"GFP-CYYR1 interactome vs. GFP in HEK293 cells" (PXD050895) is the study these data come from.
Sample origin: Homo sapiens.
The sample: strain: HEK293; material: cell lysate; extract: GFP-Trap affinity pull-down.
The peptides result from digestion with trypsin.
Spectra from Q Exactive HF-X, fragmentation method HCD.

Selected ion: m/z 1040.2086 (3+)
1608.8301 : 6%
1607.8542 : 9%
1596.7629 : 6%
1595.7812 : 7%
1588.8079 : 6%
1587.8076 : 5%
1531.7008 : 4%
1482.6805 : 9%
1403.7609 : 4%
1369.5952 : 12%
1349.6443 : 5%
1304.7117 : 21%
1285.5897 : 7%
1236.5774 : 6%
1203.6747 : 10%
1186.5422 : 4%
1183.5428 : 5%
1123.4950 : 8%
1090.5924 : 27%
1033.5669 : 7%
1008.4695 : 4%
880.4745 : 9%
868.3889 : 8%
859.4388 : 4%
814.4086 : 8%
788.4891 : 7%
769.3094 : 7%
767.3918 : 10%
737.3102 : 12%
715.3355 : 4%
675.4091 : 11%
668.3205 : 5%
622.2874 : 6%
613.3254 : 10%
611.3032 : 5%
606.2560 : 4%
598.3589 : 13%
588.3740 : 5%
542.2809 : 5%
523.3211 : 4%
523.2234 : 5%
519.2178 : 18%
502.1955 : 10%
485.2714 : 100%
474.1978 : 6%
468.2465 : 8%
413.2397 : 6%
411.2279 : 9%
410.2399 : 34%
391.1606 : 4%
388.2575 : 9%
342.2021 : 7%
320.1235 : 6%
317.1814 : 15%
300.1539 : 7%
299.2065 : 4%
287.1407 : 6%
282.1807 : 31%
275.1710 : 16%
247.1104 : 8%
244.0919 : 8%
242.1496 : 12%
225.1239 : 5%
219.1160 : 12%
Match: GFDQAPVVDEAGVILGM[+15.9949]VTLGNMLSSLLAGK
Probability correct: 99%
Molecular formula: C137H228N34O44S2; Mass error: -1.6 ppm; Intensity explained: 32%; Bonds covered: 16 of 30; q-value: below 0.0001; Protein's organism: Homo sapiens
Ions assigned: y11+ at 1090.5924 | y13+ at 1304.7117 | b5+ at 519.2178 | y3+ at 275.1710 | int. LAG at 242.1496 | y7+ at 675.4091 | y15-NH3++ at 767.3918 | y12+ at 1203.6747 | b5-NH3+ at 502.1955 | y4+ at 388.2575 | y16+ at 1607.8542 | b8+ at 814.4086 | y10+ at 1033.5669 | y8+ at 788.4891 | b13+ at 1285.5897 | b3+ at 320.1235 | y6+ at 588.3740 | int. PVVDEA at 611.3032 | b12+ at 1186.5422 | b7+ at 715.3355 | int. FDQ at 391.1606